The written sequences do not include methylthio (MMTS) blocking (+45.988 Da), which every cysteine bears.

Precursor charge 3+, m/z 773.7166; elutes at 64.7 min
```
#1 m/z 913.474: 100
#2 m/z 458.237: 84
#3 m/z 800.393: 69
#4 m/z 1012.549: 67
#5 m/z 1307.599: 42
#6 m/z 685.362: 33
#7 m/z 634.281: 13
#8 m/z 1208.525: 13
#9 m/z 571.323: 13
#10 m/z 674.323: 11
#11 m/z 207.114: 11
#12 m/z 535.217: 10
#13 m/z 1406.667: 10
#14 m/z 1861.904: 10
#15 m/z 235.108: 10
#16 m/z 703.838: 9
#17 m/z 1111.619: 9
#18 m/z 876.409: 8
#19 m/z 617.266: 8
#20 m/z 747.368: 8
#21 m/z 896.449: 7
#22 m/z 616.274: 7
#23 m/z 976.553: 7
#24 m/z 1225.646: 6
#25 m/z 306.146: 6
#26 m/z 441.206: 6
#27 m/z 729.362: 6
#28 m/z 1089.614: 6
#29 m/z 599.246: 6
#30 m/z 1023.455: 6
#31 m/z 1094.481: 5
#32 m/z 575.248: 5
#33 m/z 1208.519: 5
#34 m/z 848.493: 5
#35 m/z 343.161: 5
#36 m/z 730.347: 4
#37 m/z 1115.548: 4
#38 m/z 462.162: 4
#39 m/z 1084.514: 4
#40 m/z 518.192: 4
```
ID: SFANDVLEM[Oxidation]ANVVLDNLPADR
Conf.: very strong, 99%
PTMs: oxidation on M9
Monoisotopic mass: 2318.1213 Da
Mass error: +2.9 ppm
Explained intensity: 90%
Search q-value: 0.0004
Source protein: Dynein light chain (Tb10.70.0090, Q38AT9)
Species: Trypanosoma brucei
Order taken from the database: S1-F2, N4-D5, P18-R21
Interpreted peaks:
207.11 a(2)
235.11 b(2)
306.15 b(3)
343.16 int(LDN)
441.21 y(4)-NH3
458.24 y(4)
462.16 int(EM[Oxidation]AN)
518.19 b(5)-NH3
535.22 b(5)
571.32 y(5)
616.27 b(6)-H2O
617.27 b(6)-NH3
634.28 b(6)
685.36 y(6)
729.36 b(7)-H2O
730.35 b(7)-NH3
747.37 b(7)
800.39 y(7)
876.41 b(8)
896.45 y(8)-NH3
913.47 y(8)
1012.55 y(9)
1023.46 b(9)
1094.48 b(10)
1111.62 y(10)
1208.53 b(11)
1225.65 y(11)
1307.60 b(12)
1406.67 b(13)
1861.90 b(17)

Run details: The biological material was derived from Trypanosoma brucei. The sample: genotype: PIH1D1 RNAi knockdown. Protease for the digest: trypsin. Analysis was carried out on TripleTOF 5600.